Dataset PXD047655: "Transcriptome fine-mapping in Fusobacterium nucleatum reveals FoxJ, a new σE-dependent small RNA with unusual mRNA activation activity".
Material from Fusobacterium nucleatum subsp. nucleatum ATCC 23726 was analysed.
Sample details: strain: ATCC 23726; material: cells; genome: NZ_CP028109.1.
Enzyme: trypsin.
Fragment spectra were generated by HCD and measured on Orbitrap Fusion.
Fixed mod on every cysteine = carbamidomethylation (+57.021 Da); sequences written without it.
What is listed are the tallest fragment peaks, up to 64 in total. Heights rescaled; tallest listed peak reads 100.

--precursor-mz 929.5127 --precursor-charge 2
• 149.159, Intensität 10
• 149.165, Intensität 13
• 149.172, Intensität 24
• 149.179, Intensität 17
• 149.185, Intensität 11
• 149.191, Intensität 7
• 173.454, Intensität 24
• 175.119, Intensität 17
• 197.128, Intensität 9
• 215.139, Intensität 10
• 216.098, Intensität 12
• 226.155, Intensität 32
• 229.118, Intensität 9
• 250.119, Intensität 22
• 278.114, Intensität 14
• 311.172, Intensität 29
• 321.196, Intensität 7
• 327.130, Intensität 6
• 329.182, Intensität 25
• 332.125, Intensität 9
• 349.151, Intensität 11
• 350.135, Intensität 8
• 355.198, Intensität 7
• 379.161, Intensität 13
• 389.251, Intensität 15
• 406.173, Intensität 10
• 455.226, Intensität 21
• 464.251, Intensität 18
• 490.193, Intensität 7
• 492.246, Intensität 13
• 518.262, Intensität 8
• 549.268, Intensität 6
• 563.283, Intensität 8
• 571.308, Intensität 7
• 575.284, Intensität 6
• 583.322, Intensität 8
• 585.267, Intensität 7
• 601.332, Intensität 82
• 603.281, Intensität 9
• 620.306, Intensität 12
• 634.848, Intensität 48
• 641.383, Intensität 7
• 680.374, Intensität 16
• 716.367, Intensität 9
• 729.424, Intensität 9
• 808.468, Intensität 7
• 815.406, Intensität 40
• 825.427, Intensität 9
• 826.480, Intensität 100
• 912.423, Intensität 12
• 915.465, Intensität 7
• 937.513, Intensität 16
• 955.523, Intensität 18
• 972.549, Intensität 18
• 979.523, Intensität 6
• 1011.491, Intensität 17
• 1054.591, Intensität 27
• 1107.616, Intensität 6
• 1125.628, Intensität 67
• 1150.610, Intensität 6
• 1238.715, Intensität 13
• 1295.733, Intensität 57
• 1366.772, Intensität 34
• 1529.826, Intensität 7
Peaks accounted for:
y3 +NKK 389.251
y5 +PD 601.332
y6 +K 729.424
y7 +P 826.480
y8 +E 955.523
y9 +V 1054.591
y10 +A 1125.628
y11 +I 1238.715
y12 +G 1295.733
y13 +A 1366.772
y14 +Y 1529.826
b2 +LT 215.139
b3 +N 329.182
b4 +Y 492.246
b5 +A 563.283
b6 +G 620.306
y5-18 583.322
y7-18 808.468
y8-18 937.513
y10-18 1107.616
b2-18 197.128
b3-18 311.172
b6-17 603.281
b7-17 716.367
a4 464.251
int. TN 216.098
int. PK 226.155
int. VE 229.118
int. NY-28 250.119
int. NY 278.114
int. PDN 327.130
int. NYA 349.151
int. EPK 355.198
int. TNY 379.161
int. NYAG 406.173
int. KPDN 455.226
int. PKPDNK 680.374
Leading candidate: LTNYAGIAVEPKPDNKK
Match confidence: 90%
Precursor mass error: +6.0 ppm
Matched intensity: 69%
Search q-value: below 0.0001
Neutral mass: 1857.011 Da
Order not shown by the fragments: L1-T2, P13-D14, N15-K17